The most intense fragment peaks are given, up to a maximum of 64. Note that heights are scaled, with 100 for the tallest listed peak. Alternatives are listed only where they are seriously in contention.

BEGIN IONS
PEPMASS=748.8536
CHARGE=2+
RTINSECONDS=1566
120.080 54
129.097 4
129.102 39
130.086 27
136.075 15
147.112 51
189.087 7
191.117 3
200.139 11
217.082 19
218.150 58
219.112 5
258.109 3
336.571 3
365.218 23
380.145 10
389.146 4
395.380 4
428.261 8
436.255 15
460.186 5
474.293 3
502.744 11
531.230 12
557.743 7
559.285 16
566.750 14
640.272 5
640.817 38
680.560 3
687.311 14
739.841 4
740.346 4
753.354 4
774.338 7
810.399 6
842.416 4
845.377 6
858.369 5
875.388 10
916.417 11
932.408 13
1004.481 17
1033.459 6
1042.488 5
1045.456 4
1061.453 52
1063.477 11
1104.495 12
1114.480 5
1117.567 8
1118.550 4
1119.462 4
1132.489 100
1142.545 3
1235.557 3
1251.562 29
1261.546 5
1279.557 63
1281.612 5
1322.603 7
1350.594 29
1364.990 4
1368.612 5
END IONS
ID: SEYIH[Carbamidomethyl]STGEAFAK
Confidence in the match: 90%
Molecular formula: C66H97N17O23
Theoretical neutral mass: 1495.6943 Da
Precursor error: -1.1 ppm
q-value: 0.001
Observed mass: 1495.693 Da
Labelled peaks: 120.080 imm(F), 129.102 y1-H2O, 130.086 y1-NH3, 136.075 imm(Y), 147.112 y1, 189.087 a2, 191.117 internal AF-CO, 200.139 y2-H2O, 217.082 b2, 218.150 y2, 219.112 internal AF, 258.109 internal GEA, 365.218 y3, 380.145 b3, 436.255 y4, 502.744 y9 2+, 531.230 b9 2+, 557.743 b10-H2O 2+, 559.285 y10 2+, 566.750 b10 2+, 640.817 y11 2+, 687.311 b5, 740.346 p-NH3 2+, 774.338 b6, 810.399 y8, 875.388 b7, 932.408 b8, 1004.481 y9, 1033.459 a9, 1061.453 b9, 1104.495 a10, 1114.480 b10-H2O, 1117.567 y10, 1132.489 b10, 1251.562 a11, 1261.546 b11-H2O, 1279.557 b11, 1322.603 a12, 1350.594 b12

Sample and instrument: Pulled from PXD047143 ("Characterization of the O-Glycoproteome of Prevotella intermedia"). The specimen is from Prevotella intermedia ATCC 25611 = DSM 20706. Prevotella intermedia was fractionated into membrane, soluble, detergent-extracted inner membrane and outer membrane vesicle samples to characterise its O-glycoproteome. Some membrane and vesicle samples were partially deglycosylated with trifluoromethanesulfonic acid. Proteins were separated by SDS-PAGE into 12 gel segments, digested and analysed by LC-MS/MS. Conditions of this sample: strain: ATCC 25611. Protease: trypsin. MS instrument: Orbitrap Fusion Lumos.